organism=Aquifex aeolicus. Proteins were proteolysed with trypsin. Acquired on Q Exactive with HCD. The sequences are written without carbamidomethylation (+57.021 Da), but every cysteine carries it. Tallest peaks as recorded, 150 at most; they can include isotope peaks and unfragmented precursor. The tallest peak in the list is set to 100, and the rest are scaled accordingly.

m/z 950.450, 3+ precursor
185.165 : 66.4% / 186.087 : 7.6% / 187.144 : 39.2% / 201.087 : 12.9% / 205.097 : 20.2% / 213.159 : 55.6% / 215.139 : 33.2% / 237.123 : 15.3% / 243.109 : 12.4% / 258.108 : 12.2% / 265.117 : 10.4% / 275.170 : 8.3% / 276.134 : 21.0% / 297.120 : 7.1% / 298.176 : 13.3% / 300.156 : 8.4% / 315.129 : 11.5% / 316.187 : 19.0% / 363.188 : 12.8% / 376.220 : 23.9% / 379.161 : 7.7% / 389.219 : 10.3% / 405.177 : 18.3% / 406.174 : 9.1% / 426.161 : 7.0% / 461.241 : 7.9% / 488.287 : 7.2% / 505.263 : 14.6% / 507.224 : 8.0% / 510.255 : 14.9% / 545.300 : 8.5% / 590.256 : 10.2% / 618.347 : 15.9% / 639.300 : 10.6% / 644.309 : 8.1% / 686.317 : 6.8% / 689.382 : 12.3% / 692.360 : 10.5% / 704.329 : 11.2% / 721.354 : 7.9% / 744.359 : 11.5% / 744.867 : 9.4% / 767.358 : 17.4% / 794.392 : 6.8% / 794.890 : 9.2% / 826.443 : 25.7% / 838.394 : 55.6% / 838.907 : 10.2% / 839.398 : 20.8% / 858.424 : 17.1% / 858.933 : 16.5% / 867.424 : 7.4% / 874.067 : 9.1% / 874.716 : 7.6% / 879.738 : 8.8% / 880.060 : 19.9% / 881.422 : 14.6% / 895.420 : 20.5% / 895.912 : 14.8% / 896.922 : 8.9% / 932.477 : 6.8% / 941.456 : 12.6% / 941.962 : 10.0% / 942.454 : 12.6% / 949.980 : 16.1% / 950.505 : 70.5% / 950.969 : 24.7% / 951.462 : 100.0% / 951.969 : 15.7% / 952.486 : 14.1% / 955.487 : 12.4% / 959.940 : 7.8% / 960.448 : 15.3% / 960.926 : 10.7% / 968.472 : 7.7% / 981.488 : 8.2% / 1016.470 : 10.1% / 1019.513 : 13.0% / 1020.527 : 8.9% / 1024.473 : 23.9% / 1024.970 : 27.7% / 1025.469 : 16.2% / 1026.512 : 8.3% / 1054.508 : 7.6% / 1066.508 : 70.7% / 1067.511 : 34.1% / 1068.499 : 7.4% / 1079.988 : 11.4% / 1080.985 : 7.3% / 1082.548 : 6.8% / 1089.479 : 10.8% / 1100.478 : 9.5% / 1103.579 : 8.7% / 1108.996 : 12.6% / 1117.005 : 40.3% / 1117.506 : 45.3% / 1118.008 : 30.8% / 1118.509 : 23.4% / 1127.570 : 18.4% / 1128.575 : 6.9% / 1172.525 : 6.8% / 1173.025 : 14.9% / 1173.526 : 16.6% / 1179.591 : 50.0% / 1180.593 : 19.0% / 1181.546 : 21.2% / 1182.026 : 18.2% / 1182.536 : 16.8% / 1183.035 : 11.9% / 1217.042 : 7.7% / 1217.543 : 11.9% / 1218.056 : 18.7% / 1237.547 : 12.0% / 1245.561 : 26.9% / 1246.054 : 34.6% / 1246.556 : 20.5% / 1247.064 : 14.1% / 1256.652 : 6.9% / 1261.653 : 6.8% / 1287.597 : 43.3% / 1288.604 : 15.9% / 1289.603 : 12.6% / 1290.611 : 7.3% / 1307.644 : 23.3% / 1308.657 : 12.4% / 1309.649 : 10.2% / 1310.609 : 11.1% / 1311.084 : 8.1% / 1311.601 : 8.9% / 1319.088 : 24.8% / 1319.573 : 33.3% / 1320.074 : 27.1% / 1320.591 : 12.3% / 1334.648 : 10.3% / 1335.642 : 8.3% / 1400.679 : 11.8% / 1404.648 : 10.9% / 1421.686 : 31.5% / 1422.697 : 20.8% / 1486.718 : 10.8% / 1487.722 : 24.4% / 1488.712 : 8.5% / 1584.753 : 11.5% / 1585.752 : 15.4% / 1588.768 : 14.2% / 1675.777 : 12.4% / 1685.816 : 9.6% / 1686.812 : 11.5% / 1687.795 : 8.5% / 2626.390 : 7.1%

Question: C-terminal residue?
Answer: Lysine (K)

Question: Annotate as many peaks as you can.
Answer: 275.17 -> y2 +QK | 376.22 -> y3 +T | 505.26 -> y4 +E | 618.35 -> y5 +L | 689.38 -> y6 +A | 826.44 -> y7 +H | 955.49 -> y8 +E | 1026.51 -> y9 +A | 1127.57 -> y10 +T | 1287.60 -> y11 +C | 644.31 -> y11^2 | 1400.68 -> y12 +I | 1487.72 -> y13 +S | 744.36 -> y13^2 | 1588.77 -> y14 +T | 794.89 -> y14^2 | 1675.78 -> y15 +S | 838.39 -> y15^2 | 895.42 -> y16^2 +N | 959.94 -> y17^2 +E | 1024.47 -> y18^2 +E | 1117.01 -> y20^2 +GQ | 1181.55 -> y21^2 +E | 1217.04 -> y22^2 +A | 1245.56 -> y23^2 +G | 1319.09 -> y24^2 +F | 213.16 -> b2 +LV | 488.29 -> b5 +FGA | 1173.03 -> b22^2 | 1237.55 -> b23^2 +E | 1079.99 -> y19-NH3^2 | 1172.53 -> y21-H2O^2 | 185.17 -> a2 | 186.09 -> int(GQ) | 201.09 -> int(AE) | 205.10 -> int(FG) | 258.11 -> int(QE) | 276.13 -> int(FGA) | 297.12 -> int(EGQ-H2O) | 315.13 -> int(EGQ) | 405.18 -> int(FGAE) | 960.45 -> y17^2 iso1 | 1024.97 -> y18^2 iso1 | 1025.47 -> y18^2 iso2 | 1117.51 -> y20^2 iso1 | 1118.01 -> y20^2 iso2 | 1118.51 -> y20^2 iso3 | 1128.58 -> y10 iso1 | 1173.53 -> b22^2 iso1 | 1217.54 -> y22^2 iso1 | 1246.05 -> y23^2 iso1 | 1246.56 -> y23^2 iso2 | 1247.06 -> y23^2 iso3 | 1288.60 -> y11 iso1 | 1289.60 -> y11 iso2 | 1290.61 -> y11 iso3 | 1488.71 -> y13 iso1

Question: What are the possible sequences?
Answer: LVFGAEGQEENSTSICTAEHALETQK
Assignment confidence: very strong

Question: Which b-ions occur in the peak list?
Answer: b2, b5, b22 and b23.